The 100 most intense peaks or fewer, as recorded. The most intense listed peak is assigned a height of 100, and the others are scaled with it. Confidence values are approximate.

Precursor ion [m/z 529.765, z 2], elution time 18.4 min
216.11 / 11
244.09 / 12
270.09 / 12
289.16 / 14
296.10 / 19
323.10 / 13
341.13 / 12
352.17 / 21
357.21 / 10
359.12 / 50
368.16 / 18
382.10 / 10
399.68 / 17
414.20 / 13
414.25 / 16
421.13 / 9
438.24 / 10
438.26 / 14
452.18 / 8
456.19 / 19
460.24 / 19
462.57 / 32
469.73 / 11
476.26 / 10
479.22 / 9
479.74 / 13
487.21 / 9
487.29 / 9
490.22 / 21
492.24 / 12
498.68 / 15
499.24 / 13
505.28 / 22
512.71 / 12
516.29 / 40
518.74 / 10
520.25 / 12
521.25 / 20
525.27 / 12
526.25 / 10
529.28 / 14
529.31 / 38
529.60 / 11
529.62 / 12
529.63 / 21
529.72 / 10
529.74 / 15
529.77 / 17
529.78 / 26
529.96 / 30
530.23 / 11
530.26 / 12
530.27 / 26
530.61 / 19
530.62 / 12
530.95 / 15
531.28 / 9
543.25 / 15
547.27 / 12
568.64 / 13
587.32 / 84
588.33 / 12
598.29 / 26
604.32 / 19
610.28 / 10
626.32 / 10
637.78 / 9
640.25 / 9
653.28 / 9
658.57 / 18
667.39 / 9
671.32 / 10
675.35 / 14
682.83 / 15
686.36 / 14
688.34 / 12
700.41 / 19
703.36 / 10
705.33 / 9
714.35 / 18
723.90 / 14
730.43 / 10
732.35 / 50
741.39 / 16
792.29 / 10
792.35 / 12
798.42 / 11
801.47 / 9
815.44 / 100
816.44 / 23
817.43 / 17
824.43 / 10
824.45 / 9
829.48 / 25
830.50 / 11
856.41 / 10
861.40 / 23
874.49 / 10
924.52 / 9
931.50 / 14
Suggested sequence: (+57.02)-GEDLANINR
Estimated probability: 60%
Runners-up: none in contention
Precursor neutral mass: 1057.515 Da
Peak labels: {"244.09": "b2", "289.16": "y2", "359.12": "b3", "516.29": "y4", "521.25": "prec-NH3++", "529.77": "prec++", "543.25": "b5", "587.32": "y5", "588.33": "y5 M+1", "640.25": "b6-NH3", "700.41": "y6", "798.42": "y7-NH3", "815.44": "y7", "816.44": "y7 M+1"}

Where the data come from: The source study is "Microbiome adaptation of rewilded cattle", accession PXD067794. Sampled organism(s): Bos taurus. The sample: material: feces; setting: rewilded free-ranging herd, forest and coastal foraging; extract: microbial cell protein, in-gel tryptic digest. Proteolysis was carried out with trypsin. Mass spectrometer used: timsTOF Pro.